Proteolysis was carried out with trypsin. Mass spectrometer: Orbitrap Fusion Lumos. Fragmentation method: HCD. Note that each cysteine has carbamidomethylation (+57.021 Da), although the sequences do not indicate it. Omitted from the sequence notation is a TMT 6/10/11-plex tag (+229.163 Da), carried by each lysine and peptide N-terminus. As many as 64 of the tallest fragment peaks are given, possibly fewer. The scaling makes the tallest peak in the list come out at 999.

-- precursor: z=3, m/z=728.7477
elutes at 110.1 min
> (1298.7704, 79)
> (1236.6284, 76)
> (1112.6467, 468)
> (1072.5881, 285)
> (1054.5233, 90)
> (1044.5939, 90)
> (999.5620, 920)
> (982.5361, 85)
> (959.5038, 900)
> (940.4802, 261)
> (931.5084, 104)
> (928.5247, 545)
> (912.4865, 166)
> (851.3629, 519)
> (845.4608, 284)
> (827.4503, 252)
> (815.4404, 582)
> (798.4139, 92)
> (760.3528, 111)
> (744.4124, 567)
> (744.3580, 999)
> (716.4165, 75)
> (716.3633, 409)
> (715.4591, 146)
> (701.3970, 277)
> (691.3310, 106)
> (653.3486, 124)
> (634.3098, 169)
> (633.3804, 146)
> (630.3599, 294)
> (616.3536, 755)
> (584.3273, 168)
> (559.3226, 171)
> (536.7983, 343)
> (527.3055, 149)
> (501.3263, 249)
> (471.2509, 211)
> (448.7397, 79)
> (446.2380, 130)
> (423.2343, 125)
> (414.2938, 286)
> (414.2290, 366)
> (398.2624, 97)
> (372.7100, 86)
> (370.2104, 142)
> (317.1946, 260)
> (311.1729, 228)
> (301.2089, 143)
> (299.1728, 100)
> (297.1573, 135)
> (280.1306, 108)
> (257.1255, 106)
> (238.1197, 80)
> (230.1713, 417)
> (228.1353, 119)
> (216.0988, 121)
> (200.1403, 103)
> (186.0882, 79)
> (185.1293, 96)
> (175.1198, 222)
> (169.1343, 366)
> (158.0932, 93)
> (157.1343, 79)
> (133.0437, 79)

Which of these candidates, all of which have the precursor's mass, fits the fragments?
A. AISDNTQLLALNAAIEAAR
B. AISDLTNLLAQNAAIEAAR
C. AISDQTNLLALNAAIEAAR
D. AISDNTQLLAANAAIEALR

Choice C (AISDQTNLLALNAAIEAAR).

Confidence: 0.99
Marked peaks: 175.1198 is y1; 317.1946 is y3; 446.2380 is y4; 559.3226 is y5; 630.3599 is y6; 701.3970 is y7; 815.4404 is y8; 928.5247 is y9; 999.5620 is y10; 1112.6467 is y11; 301.2089 is b1; 414.2938 is b2; 501.3263 is b3; 616.3536 is b4; 744.4124 is b5; 845.4608 is b6; 959.5038 is b7; 1072.5881 is b8; 158.0932 is y1-NH3; 798.4139 is y8-NH3; 982.5361 is y10-NH3; 827.4503 is b6-H2O; 716.4165 is a5; 931.5084 is a7; 1044.5939 is a8; 157.1343 is internal LA-CO; 185.1293 is internal LA; 186.0882 is internal NA; 200.1403 is internal NL-CO; 216.0988 is internal TN; 228.1353 is internal NL; 257.1255 is internal NAA; 299.1728 is internal ALN; 370.2104 is internal ALNA; 230.1713 is whole tag